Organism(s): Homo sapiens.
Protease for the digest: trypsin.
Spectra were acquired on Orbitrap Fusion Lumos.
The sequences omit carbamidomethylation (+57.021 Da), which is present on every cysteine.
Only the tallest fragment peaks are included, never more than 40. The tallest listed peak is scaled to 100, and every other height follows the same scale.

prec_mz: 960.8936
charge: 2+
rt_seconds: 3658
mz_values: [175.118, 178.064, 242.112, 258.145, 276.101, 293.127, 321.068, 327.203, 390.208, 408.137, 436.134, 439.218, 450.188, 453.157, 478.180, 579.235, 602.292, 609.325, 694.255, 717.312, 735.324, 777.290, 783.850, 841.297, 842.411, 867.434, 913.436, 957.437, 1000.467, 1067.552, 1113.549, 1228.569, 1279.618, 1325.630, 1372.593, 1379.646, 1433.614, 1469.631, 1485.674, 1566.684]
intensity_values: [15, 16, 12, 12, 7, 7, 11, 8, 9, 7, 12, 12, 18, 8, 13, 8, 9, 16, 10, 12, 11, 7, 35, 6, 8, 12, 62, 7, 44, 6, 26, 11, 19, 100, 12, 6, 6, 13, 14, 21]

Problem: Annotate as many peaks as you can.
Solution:
mz,ion
175.118,y1
602.292,y6
717.312,y7
913.436,y9
1000.467,y10
1113.549,y11
1228.569,y12
1325.630,y13
1485.674,y14
276.101,b3
436.134,b4
408.137,a4
321.068,int. CC
609.325,int. PDLSPV

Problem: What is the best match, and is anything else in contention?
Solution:
#1 SGMCCPDLSPVS[+27.9949]GPGTDR (85%)

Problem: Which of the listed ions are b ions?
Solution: b3 and b4.

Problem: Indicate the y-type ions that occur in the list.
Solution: y1, y6, y7, y9, y10, y11, y12, y13 and y14.